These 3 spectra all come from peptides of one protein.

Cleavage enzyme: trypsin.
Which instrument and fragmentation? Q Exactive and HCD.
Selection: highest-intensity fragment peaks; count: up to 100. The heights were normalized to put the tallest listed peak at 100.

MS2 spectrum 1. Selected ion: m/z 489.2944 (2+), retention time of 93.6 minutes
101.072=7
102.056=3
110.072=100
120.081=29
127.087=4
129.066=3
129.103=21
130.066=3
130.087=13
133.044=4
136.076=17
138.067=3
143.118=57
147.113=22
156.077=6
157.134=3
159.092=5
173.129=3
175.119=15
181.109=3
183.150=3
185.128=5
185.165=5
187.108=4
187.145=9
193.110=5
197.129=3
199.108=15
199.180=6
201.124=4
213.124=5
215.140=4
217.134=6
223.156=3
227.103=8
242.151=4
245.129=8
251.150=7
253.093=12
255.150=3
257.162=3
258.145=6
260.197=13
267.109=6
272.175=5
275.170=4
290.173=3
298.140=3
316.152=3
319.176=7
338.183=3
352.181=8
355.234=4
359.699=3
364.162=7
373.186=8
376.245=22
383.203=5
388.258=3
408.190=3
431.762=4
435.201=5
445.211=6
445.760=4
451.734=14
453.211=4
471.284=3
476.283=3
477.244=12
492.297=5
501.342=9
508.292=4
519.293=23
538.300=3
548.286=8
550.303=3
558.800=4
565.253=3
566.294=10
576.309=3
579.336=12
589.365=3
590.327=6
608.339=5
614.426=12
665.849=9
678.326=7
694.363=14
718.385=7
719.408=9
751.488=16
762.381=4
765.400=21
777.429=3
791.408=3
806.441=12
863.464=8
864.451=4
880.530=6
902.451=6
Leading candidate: PEHLLQLK
Estimated probability: 99%
Labelled peaks: 101.072 -> Q immonium; 102.056 -> E immonium; 110.072 -> H immonium; 129.103 -> y1-H2O; 130.087 -> y1-NH3; 147.113 -> y1; 199.108 -> a2; 227.103 -> b2; 260.197 -> y2; 355.234 -> internal LLQ; 359.699 -> b6^2; 364.162 -> b3; 376.245 -> y6^2; 388.258 -> y3; 431.762 -> y7-H2O^2; 477.244 -> b4; 492.297 -> internal HLLQ; 501.342 -> y4; 590.327 -> b5; 614.426 -> y5; 718.385 -> b6; 751.488 -> y6; 880.530 -> y7

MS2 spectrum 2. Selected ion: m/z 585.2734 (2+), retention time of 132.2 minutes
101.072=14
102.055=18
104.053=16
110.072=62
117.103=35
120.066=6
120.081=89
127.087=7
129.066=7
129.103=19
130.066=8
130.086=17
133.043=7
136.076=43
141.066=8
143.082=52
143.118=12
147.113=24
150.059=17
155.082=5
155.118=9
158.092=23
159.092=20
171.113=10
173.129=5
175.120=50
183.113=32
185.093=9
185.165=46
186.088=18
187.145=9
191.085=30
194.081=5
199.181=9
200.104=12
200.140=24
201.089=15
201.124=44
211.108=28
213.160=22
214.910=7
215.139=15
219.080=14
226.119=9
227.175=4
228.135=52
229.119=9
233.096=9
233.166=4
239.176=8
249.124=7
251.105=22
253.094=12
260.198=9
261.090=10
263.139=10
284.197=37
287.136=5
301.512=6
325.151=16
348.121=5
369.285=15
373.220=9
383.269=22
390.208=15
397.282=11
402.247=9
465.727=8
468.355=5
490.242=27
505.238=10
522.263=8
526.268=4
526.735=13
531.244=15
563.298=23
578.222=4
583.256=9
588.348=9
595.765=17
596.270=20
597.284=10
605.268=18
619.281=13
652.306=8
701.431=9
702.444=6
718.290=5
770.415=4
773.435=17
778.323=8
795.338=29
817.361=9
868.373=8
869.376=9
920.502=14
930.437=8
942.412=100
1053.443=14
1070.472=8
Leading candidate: VQFW[Trp->Kynurenin]DWER
Estimated probability: 90%
Labelled peaks: 101.072 -> Q immonium; 102.055 -> E immonium; 120.081 -> F immonium; 158.092 -> y1-NH3; 159.092 -> W immonium; 175.120 -> y1; 200.140 -> a2; 211.108 -> b2-NH3; 228.135 -> b2; 287.136 -> y2-NH3; 490.242 -> y3; 526.735 -> y7-H2O^2; 605.268 -> y4; 778.323 -> y5-NH3; 795.338 -> y5; 942.412 -> y6; 1053.443 -> y7-NH3; 1070.472 -> y7

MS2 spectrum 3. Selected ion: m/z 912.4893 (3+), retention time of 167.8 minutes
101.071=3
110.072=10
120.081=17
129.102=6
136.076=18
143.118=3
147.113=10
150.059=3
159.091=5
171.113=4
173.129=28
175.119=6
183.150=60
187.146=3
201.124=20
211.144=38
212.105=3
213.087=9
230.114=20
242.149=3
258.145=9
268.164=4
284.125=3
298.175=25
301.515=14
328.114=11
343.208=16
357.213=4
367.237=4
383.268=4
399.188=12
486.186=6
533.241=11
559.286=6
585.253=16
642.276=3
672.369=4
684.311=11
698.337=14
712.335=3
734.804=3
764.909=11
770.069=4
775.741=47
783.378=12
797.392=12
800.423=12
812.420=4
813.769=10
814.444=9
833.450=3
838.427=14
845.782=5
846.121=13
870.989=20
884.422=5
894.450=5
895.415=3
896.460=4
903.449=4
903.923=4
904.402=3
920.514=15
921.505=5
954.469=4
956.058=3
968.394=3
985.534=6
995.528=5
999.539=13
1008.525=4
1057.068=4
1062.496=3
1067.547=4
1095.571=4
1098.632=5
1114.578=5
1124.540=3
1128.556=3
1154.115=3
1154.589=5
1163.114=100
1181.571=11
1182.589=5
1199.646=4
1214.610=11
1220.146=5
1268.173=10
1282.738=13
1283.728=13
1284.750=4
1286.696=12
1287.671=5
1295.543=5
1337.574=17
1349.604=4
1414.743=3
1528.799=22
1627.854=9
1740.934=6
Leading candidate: SLPLPDDSAVLVNQSTLK[Carbamidomethyl]QLSEPAR
Estimated probability: 90%
Labelled peaks: 101.071 -> Q immonium; 173.129 -> a2; 175.119 -> y1; 201.124 -> b2; 258.145 -> internal SAV; 298.175 -> b3; 328.114 -> internal PDD; 343.208 -> y3; 383.268 -> internal AVLV; 559.286 -> y5; 585.253 -> internal PDDSAV; 672.369 -> y6; 764.909 -> y13^2; 800.423 -> y7; 814.444 -> y14^2; 845.782 -> y23^3; 846.121 -> y23^3+i; 870.989 -> y15^2; 920.514 -> y16^2; 985.534 -> y8; 999.539 -> y18^2; 1057.068 -> y19^2; 1098.632 -> y9; 1114.578 -> y20^2; 1154.115 -> y21-H2O^2; 1154.589 -> y21-NH3^2; 1163.114 -> y21^2; 1268.173 -> y23^2; 1286.696 -> y11; 1414.743 -> y12; 1528.799 -> y13; 1627.854 -> y14; 1740.934 -> y15

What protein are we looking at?
UTP4 small subunit processome component (UTP4, A0A8V0XWI9, Gallus gallus).

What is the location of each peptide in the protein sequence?
VQFWDWER (212-219), PEHLLQLK (373-380), SLPLPDDSAVLVNQSTLKQLSEPAR (605-629).

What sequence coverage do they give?
Coverage by residue: 41 of 684 (6%).